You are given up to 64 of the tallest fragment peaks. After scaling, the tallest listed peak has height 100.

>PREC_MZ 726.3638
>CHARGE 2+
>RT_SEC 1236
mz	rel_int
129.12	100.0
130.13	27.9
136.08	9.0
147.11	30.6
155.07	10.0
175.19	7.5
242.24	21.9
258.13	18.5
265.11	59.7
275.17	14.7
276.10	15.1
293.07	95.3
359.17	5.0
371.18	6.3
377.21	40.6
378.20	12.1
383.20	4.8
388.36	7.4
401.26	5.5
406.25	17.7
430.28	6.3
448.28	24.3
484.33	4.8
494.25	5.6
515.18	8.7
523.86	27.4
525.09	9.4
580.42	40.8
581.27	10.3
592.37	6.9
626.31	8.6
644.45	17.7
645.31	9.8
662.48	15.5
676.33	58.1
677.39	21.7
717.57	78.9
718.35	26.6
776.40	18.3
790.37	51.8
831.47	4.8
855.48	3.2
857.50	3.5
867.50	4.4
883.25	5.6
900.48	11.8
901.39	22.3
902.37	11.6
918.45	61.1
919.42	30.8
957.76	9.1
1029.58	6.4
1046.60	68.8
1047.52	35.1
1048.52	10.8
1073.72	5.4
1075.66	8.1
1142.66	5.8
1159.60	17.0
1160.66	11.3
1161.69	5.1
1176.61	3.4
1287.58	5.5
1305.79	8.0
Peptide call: EYIKQNPMATEK (0.99)
PTMs: none | Monoisotopic mass: 1450.7126 Da | Error: +0.3 ppm | Matched intensity: 81% | Bond coverage: 9 of 11 | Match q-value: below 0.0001 | Protein: Sister chromatid cohesion protein PDS5 homolog A (PDS5A, Q29RF7) | Organism: Homo sapiens | Observed mass: 1450.713 Da | Order not fixed by the main ion series: E1-Y2, P7-M8
Marked peaks: 129.12 [y1-H2O] | 293.07 [b2] | 717.57 [precursor-H2O++] | 1046.60 [y9] | 918.45 [y8] | 265.11 [a2] | 676.33 [y6] | 790.37 [y7] | 580.42 [y10++] | 377.21 [y3] | 1047.52 [y9 isotope] | 919.42 [y8 isotope] | 147.11 [y1] | 523.86 [y9++] | 448.28 [y4] | 901.39 [y8-NH3] | 677.39 [y6 isotope] | 258.13 [y2-H2O] | 776.40 [b6] | 644.45 [b5-H2O or b11-H2O++] | 406.25 [b3] | 1159.60 [y10] | 662.48 [b5] | 276.10 [y2] | 275.17 [b2-H2O] | 900.48 [y8-H2O] | 902.37 [y8-NH3 isotope] | 1160.66 [y10 isotope] | 136.08 [Y immonium] | 1075.66 [b9] | 1029.58 [y9-NH3] | 430.28 [y4-H2O] | 1142.66 [y10-NH3] | 1287.58 [b11-H2O] | 359.17 [y3-H2O] | 1176.61 [b10] | 855.48 [b7-H2O]

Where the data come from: The sample was obtained from Homo sapiens. GFP-Trap pull-down from transfected HEK cell lysates, on-bead trypsin/LysC digestion, C18 StageTip desalting; nanoLC C18 50 cm, 100 min gradient, Orbitrap Fusion with HCD and ion-trap MS/MS; Sequest HT/Proteome Discoverer search results (.msf). Recorded for this sample: strain: HEK; material: cell lysate; extract: GFP-Trap immunoprecipitation, on-bead trypsin/LysC digest; time: 2 days after transfection. Digestion was done with trypsin. The fragmentation method was HCD, and the measurements were made on Orbitrap Fusion. Fragment tolerance: 0.5 m/z.